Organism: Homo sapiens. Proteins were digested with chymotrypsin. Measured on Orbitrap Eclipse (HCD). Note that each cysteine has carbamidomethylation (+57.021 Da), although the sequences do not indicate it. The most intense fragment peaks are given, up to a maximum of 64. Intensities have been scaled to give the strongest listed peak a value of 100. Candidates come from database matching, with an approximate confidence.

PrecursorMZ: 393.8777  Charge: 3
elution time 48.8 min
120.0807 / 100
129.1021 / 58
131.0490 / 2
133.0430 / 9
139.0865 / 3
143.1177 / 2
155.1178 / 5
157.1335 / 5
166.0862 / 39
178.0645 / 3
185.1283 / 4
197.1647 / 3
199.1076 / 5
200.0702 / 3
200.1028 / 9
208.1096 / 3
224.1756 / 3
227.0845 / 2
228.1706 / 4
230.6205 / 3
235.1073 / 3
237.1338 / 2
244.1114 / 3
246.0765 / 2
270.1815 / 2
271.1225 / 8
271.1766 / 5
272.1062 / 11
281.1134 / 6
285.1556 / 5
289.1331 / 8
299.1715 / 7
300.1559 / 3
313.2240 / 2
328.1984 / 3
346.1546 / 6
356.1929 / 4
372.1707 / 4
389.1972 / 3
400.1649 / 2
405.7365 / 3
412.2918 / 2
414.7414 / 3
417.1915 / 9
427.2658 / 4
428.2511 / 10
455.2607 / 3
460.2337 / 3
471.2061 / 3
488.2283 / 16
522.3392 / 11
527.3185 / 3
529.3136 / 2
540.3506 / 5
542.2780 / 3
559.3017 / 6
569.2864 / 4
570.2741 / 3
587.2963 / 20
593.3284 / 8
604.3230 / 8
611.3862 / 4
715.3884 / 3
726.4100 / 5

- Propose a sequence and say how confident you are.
  CKGAAVKLADF
Certainty: almost certain, 99%

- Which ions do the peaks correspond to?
  166.0862  y1
281.1134  y2
593.3284  y5
289.1331  b2
346.1546  b3
417.1915  b4
488.2283  b5
587.2963  b6
715.3884  b7
414.7414  b8(2+)
271.1225  b2-18
272.1062  b2-17
400.1649  b4-17
471.2061  b5-17
569.2864  b6-18
570.2741  b6-17
405.7365  b8-18(2+)
133.0430  a1
389.1972  a4
460.2337  a5
559.3017  a6
157.1335  internal LA-28
185.1283  internal LA
200.1028  internal GAA
228.1706  internal VK
299.1715  internal GAAV
300.1559  internal LAD
313.2240  internal KLA
328.1984  internal KGAA
412.2918  internal AVKL
428.2511  internal KLAD
120.0807  immonium F

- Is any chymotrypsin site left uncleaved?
  Cleavage was missed after L8, for a total of 1.

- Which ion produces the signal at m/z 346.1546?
  m/z 346.1546 is identified as b3, representing the first 3 residues (CKG), charge 1+.

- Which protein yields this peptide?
  Calcium/calmodulin-dependent protein kinase type II subunit beta (CAMK2B, Q13554), residues 148 to 158 (other genes whose proteins hold it: 1).

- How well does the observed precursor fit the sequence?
  Calculated m/z 393.8779 implies an error of -0.4 ppm.